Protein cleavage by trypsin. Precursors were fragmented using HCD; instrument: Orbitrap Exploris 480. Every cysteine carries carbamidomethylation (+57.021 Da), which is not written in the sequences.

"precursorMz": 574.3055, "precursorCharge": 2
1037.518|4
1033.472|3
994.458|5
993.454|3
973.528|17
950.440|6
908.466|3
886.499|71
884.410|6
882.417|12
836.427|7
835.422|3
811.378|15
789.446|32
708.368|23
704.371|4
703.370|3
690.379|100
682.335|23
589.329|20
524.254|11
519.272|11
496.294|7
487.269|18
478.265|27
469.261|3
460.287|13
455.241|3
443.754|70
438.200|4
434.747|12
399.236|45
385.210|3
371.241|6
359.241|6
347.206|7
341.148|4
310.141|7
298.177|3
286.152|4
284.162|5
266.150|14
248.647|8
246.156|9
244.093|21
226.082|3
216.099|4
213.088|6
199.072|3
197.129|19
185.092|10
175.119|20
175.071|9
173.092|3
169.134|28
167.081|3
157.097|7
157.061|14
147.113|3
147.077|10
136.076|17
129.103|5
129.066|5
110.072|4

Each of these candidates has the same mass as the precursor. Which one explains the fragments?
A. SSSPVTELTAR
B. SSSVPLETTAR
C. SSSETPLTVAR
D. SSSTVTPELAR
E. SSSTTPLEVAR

A, peptide SSSPVTELTAR. Totals of matched b and y ions: 12 for A, 9 for B, 7 for C, 8 for D and 7 for E.

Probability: 0.90
Peak annotations:
m/z 147.077: a2
m/z 157.061: b2-H2O
m/z 157.097: int(SP-CO)
m/z 167.081: int(SP-H2O)
m/z 169.134: int(PV-CO)
m/z 173.092: int(TA)
m/z 175.071: b2
m/z 175.119: y1
m/z 185.092: int(SP)
m/z 197.129: int(PV)
m/z 244.093: b3-H2O
m/z 246.156: y2
m/z 266.150: int(SPV-H2O)
m/z 284.162: int(SPV)
m/z 298.177: int(PVT)
m/z 341.148: b4-H2O
m/z 347.206: y3
m/z 385.210: int(SPVT)
m/z 434.747: y8-H2O++
m/z 443.754: y8++
m/z 460.287: y4
m/z 478.265: y9-H2O++
m/z 487.269: y9++
m/z 589.329: y5
m/z 690.379: y6
m/z 789.446: y7
m/z 886.499: y8
m/z 973.528: y9
Looks chimeric with: RELPPDQAEYCIAR, charge 3, m/z 573.28; its peaks: b2 286.152, y3 359.241, b3 399.236, y4 519.272, y5 682.335, b6 708.368, y6 811.378, b7 836.427, y7 882.417